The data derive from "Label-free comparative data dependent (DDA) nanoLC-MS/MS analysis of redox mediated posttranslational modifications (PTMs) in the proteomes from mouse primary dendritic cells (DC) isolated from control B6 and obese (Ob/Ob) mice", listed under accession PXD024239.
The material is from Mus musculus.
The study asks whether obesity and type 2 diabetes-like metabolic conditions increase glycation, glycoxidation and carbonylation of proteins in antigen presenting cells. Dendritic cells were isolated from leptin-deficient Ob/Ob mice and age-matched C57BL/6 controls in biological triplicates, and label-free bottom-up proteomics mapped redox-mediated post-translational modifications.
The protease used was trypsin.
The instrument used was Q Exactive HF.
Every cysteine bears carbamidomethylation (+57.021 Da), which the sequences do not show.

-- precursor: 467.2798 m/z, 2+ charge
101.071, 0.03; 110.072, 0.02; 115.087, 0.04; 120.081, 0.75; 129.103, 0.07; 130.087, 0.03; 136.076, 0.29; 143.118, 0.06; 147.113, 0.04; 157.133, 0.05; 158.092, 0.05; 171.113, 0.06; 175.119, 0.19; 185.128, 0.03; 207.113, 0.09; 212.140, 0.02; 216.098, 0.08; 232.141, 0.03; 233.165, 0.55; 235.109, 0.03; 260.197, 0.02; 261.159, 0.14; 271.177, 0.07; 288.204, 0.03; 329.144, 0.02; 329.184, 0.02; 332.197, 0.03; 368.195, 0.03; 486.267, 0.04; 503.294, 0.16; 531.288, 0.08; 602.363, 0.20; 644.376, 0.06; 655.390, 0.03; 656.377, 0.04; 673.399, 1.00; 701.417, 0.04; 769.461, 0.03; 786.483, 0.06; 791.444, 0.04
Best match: FIAVSQLR
How sure: 0.99
Monoisotopic mass: 932.5444 Da | Intensity explained: 80% | Backbone bonds with an ion: 6 of 7 | Protein match: Lon protease homolog, mitochondrial (Lonp1, Q8CGK3) | Protein positions: 493-500 | Neutral mass: 932.545 Da | Termini: one end was not made by the enzyme | Residues whose order the peaks leave open: S5-Q6
Peaks accounted for: 101.071 = imm(Q); 120.081 = imm(F); 143.118 = AV-28 internal; 157.133 = IA-28 internal; 158.092 = y1-17; 171.113 = AV internal; 175.119 = y1; 185.128 = IA internal; 216.098 = SQ internal; 233.165 = a2; 261.159 = b2; 271.177 = y2-17; 288.204 = y2; 329.184 = SQL internal; 332.197 = b3; 486.267 = y4-17; 503.294 = y4; 602.363 = y5; 655.390 = y6-18; 656.377 = y6-17; 673.399 = y6; 769.461 = y7-17; 786.483 = y7